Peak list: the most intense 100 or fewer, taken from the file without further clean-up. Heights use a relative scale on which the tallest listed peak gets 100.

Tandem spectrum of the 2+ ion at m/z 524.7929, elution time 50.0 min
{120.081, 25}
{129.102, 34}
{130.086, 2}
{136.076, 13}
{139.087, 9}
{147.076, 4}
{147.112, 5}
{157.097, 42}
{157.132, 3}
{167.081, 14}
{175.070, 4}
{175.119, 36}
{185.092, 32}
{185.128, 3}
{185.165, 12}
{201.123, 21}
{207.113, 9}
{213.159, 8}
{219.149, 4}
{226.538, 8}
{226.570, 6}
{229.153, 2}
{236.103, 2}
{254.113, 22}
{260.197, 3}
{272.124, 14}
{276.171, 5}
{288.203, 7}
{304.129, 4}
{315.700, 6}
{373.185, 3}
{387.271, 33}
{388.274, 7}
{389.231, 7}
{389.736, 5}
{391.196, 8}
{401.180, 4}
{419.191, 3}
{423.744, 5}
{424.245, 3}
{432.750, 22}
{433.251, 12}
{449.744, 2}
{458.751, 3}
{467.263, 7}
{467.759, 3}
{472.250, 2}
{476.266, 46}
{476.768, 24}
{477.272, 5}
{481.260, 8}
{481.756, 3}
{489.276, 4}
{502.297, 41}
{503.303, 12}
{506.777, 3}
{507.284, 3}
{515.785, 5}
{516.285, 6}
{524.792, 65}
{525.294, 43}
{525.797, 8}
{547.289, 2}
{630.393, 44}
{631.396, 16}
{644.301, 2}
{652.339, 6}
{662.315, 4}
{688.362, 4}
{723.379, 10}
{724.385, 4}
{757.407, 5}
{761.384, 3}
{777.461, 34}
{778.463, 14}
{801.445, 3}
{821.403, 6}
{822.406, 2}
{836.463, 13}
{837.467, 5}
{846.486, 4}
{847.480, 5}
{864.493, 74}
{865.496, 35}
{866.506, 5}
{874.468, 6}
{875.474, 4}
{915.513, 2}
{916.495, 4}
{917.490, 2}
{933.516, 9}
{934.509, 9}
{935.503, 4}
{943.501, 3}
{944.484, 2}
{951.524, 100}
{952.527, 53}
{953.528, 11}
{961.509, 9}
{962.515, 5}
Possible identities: {"PSSFKDVIR": 0.99}
Mods: none | Molecular formula: C47H77N13O14 | Mass error: -0.0 ppm | Bonds covered: 8 of 8 | Protein: Peptide ABC transporter substrate-binding protein (CBS1_06675, A0ABX5QSF3) | Location: 135-143 | Specificity: one end was not made by the enzyme | Order taken from the database: none
Identified fragments:
mz,ion
951.524,y8
864.493,y7
524.792,p(2+)
952.527,y8 M+1
476.266,y8(2+)
630.393,y5
525.294,p(2+) M+1
157.097,a2
502.297,y4
175.119,y1
865.496,y7 M+1
777.461,y6
387.271,y3
185.092,b2
120.081,immonium F
476.768,y8(2+) M+1
254.113,b3-H2O
432.750,y7(2+)
631.396,y5 M+1
167.081,b2-H2O
272.124,b3
778.463,y6 M+1
503.303,y4 M+1
433.251,y7(2+) M+1
185.165,internal-VI-CO
953.528,y8 M+2
933.516,y8-H2O
391.196,a4
525.797,p(2+) M+2
213.159,internal-VI
467.263,y8-H2O(2+)
389.231,y6(2+)
288.203,y2
388.274,y3 M+1
315.700,y5(2+)
516.285,p-H2O(2+) M+1
874.468,b8
515.785,p-H2O(2+)
423.744,y7-H2O(2+)
866.506,y7 M+2
477.272,y8(2+) M+2
389.736,y6(2+) M+1
276.171,internal-FK
662.315,b6
846.486,y7-H2O
875.474,b8 M+1
401.180,b4-H2O
147.076,internal-SS-CO
175.070,internal-SS
419.191,b4
761.384,b7
424.245,y7-H2O(2+) M+1
547.289,b5
644.301,b6-H2O

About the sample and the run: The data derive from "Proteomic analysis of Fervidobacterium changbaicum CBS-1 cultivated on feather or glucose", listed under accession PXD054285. The sample comes from Fervidobacterium changbaicum. Comparative shotgun proteomics of the thermophilic bacterium Fervidobacterium changbaicum CBS-1 grown anaerobically on chicken feather or glucose as sole carbon source. Cellular proteome and exoproteome were analysed to find enzymes involved in feather keratin degradation. Recorded for this sample: strain: CBS-1; genome: CP026721. Digestion protease: trypsin. Acquired on Orbitrap Exploris 480.